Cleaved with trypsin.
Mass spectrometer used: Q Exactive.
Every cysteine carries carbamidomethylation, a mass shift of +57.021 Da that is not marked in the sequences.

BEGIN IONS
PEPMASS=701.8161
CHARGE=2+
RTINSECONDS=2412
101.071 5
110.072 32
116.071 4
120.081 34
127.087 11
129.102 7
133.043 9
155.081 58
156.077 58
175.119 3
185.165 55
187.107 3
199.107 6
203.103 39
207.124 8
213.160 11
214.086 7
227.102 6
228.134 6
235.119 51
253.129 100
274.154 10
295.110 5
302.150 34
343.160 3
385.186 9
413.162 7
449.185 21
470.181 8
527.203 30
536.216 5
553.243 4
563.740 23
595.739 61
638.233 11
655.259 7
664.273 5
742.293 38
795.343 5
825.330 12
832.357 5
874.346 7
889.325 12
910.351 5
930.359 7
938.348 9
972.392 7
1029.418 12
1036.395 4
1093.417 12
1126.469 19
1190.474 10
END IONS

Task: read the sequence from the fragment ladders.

Precursor m/z = 701.8161, charge = 2+, neutral mass = 1401.618 Da.

Reading from the C-terminal end, the y series starts at water plus a proton (19.018):
y1 156.077: +137.059 = H
y2 253.129: +97.052 = P
y3 413.162: +160.033 = C(+57.02)
y4 470.181: +57.019 = G
y5 527.203: +57.022 = G
y6 655.259: +128.056 = Q
y7 742.293: +87.034 = S
y8 889.325: +147.032 = M(+15.99)
y9 1036.395: +147.070 = F
y10 1093.417: +57.022 = G
y11 1190.474: +97.057 = P
Mass difference, last y ion to MH+: 212.15 = tentatively L/I + V, order unknown

These singly charged ions give only part of the sequence: [212.15]PGFM[+15.9949]SQGGCPH.

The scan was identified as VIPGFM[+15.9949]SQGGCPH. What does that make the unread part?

- VI: calculated 212.152, observed 212.15
The peptide's calculated mass is 1401.617 Da.

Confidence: very high
Explained peaks: 253.129 is y2; 595.739 is y11²⁺; 156.077 is y1; 155.081 is int(PG); 185.165 is a2; 235.119 is y2-H2O; 742.293 is y7; 302.150 is int(PGF); 120.081 is imm(F); 110.072 is imm(H); 527.203 is y5; 563.740 is y11-CH4SO²⁺; 449.185 is int(PGFM[+15.9949]); 1126.469 is y11-CH4SO; 825.330 is y8-CH4SO; 1029.418 is y10-CH4SO; 1093.417 is y10; 889.325 is y8; 127.087 is int(PG-CO); 213.160 is b2; 638.233 is y6-NH3; 1190.474 is y11; 133.043 is imm(C(cam)); 470.181 is y4; 413.162 is y3; 655.259 is y6; 972.392 is y9-CH4SO; 295.110 is int(FM[+15.9949]); 101.071 is imm(Q); 664.273 is int(PGFM[+15.9949]SQ); 536.216 is int(PGFM[+15.9949]S); 1036.395 is y9